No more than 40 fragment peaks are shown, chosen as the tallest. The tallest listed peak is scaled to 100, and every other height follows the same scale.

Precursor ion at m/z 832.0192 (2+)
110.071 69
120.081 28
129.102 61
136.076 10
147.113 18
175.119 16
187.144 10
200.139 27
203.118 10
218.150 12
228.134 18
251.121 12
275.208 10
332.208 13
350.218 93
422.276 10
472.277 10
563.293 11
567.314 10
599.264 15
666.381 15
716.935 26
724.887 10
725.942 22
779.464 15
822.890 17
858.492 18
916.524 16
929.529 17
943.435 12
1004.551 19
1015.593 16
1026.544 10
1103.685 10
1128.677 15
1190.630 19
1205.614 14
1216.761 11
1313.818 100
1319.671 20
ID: VLHPLEGAVVIIFKK [0.99]
Theoretical neutral mass: 1662.0232 Da | Backbone bonds with an ion: 10 of 14 | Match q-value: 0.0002 | Measured neutral mass: 1662.024 Da | Order not fixed by the main ion series: V1-L2, E6-V9
Annotated peaks:
- imm. H, 110.071
- imm. F, 120.081
- y1-H2O, 129.102
- y1, 147.113
- int(GAV), 228.134
- y2, 275.208
- b3-H2O, 332.208
- b3, 350.218
- y3, 422.276
- int(PLEGAV), 567.314
- y13-H2O 2+, 716.935
- y13 2+, 725.942
- b9, 916.524
- b10, 1015.593
- y10, 1103.685
- b11, 1128.677
- y11, 1216.761
- y12, 1313.818

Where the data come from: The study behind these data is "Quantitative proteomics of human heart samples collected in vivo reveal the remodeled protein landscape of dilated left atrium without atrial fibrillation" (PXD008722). Sampled organism(s): Homo sapiens. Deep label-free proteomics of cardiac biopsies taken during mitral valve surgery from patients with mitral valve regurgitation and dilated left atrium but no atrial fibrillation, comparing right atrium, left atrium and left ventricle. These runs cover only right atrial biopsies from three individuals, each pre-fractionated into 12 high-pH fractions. Sample details: material: right atrium biopsy; clinical group: mitral valve regurgitation; fraction: 6. The peptides result from digestion with trypsin. These are HCD spectra acquired on Q Exactive.